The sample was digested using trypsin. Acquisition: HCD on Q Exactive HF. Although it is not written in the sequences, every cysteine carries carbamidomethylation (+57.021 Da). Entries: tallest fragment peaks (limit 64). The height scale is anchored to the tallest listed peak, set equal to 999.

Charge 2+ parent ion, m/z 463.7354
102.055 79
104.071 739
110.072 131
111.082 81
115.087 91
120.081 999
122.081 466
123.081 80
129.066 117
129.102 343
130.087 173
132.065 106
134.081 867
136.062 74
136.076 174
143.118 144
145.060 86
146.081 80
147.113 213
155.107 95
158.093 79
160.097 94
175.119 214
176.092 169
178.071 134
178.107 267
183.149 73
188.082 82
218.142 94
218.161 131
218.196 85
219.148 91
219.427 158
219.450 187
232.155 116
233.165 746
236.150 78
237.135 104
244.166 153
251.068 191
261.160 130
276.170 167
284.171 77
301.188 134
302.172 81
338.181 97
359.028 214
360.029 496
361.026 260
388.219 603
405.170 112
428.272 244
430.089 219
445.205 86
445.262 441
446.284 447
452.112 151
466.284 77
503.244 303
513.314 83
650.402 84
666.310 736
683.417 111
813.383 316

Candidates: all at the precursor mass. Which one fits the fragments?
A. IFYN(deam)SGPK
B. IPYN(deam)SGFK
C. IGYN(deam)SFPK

A; IFYN(deam)SGPK.

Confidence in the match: 99%
Peak labels: 147.113 (y1), 244.166 (y2), 301.188 (y3), 388.219 (y4), 503.244 (y5), 666.310 (y6), 813.383 (y7), 261.160 (b2), 129.102 (y1-H2O), 130.087 (y1-NH3), 233.165 (a2), 120.081 (F immonium), 136.076 (Y immonium)